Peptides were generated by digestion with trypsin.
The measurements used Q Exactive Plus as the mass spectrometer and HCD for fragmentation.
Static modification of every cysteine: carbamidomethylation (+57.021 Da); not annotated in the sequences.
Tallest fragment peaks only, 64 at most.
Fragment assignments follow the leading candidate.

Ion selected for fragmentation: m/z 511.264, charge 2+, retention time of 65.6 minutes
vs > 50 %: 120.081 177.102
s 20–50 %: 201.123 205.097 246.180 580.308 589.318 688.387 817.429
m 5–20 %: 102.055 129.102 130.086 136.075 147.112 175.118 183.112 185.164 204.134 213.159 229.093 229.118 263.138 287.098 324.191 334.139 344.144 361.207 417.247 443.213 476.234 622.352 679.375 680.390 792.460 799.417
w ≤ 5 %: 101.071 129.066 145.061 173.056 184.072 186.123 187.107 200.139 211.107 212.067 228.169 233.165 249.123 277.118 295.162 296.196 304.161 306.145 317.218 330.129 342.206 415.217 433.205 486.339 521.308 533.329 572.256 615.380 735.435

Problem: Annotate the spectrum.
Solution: 102.06 -> immonium E, 120.08 -> immonium F, 129.10 -> y1-H2O, 130.09 -> y1-NH3, 147.11 -> y1, 177.10 -> a2, 185.16 -> int VI-CO, 201.12 -> int EV-CO, 205.10 -> b2, 211.11 -> int EV-H2O, 213.16 -> int VI, 228.17 -> y2-H2O, 229.12 -> int EV, 246.18 -> y2, 249.12 -> int FE-CO, 277.12 -> int FE, 295.16 -> y5²⁺, 306.15 -> a3, 330.13 -> int DDV, 334.14 -> b3, 344.14 -> int IDD, 361.21 -> y3, 433.21 -> b4, 443.21 -> int VIDD, 476.23 -> y4, 589.32 -> y5, 688.39 -> y6, 799.42 -> y7-H2O, 817.43 -> y7

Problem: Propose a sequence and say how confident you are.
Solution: GFEVIDDVK
Confidence in the match: 99%

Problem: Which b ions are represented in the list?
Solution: b2, b3 and b4.

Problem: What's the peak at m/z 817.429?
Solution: The peak at m/z 817.429 is the ion y7, which here means the last 7 residues (EVIDDVK), charge 1+.

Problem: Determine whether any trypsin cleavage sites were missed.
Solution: None present.